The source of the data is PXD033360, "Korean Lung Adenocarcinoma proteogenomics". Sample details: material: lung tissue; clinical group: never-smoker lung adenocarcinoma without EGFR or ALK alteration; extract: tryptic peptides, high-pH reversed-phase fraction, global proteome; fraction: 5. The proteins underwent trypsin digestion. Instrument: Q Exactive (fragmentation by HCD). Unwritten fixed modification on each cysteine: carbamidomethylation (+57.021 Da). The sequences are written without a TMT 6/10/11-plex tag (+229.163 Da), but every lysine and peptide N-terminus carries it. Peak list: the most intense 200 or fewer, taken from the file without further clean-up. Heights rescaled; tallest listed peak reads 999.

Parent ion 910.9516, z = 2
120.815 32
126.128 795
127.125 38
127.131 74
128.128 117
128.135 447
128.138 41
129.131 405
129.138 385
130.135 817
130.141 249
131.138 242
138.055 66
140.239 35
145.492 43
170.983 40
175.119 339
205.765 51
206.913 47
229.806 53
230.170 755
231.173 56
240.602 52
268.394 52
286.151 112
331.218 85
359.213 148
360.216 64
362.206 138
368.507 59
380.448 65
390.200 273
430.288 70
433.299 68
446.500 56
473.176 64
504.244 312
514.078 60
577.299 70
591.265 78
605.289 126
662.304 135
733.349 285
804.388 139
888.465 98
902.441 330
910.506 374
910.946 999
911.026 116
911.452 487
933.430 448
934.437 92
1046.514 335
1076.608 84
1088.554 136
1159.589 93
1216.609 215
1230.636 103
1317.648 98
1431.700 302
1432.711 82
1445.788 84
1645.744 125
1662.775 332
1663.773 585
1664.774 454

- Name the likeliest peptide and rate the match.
  CNTQAELLAAGCQR, almost certain, 99%

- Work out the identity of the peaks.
  910.946 parent^2+ | 130.135 tag reporter | 126.128 tag reporter | 230.170 whole tag | 911.452 parent^2+ isotope | 933.430 b6 | 128.135 tag reporter | 129.131 tag reporter | 129.138 tag reporter | 175.119 y1 | 1046.514 b7 | 902.441 parent-NH3^2+ | 504.244 b2 | 1431.700 y13 | 733.349 b4 | 390.200 b1 | 130.141 tag reporter | 131.138 tag reporter | 1216.609 y11 | 804.388 b5 | 362.206 a1 | 1088.554 y10 | 662.304 y6 | 605.289 b3 | 128.128 tag reporter | 286.151 y2-NH3 | 1230.636 b9 | 1317.648 y12 | 888.465 y8 | 1159.589 b8 | 934.437 b6 isotope | 1432.711 y13 isotope | 591.265 y5 | 127.131 tag reporter | 577.299 a3 | 231.173 whole tag isotope | 128.138 tag reporter | 127.125 tag reporter

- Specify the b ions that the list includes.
  b1, b2, b3, b4, b5, b6, b7, b8 and b9.

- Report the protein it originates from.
  Integrin beta-4 (ITGB4, P16144), residues 61 to 74.